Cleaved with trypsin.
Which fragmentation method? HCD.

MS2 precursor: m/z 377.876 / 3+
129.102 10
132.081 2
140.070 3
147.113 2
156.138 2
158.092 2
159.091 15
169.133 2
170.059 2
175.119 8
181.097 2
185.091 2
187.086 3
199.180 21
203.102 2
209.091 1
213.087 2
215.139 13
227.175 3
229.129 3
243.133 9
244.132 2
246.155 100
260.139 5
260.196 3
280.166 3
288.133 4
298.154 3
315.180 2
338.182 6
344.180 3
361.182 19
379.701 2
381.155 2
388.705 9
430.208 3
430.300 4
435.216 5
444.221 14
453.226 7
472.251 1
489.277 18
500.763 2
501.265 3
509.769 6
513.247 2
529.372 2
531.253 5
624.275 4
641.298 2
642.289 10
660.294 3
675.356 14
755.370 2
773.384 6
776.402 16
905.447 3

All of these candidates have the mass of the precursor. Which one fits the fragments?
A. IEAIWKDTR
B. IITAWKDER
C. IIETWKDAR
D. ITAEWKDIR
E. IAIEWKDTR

IIETWKDAR, option C. b and y ions matched in the spectrum: 3 for A, 5 for B, 13 for C, 3 for D and 2 for E.

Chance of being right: 99%
Fragment ions: y1 +R (175.119), y2 +A (246.155), y3 +D (361.182), y3++ (181.097), y4 +K (489.277), y5 +W (675.356), y5++ (338.182), y6 +T (776.402), y6++ (388.705), y7 +E (905.447), y7++ (453.226), y8++ +I (509.769), b2 +II (227.175), y1-NH3 (158.092), y2-NH3 (229.129), y4-NH3 (472.251), y6-H2O++ (379.701), y7-H2O++ (444.221), y8-H2O++ (500.763), a2 (199.180), internal IE-CO (215.139), internal IE (243.133), internal TW-CO (260.139), internal TW (288.133), internal WK (315.180), internal IET (344.180), internal WKD (430.208), internal TWKD (531.253), W immonium (159.091)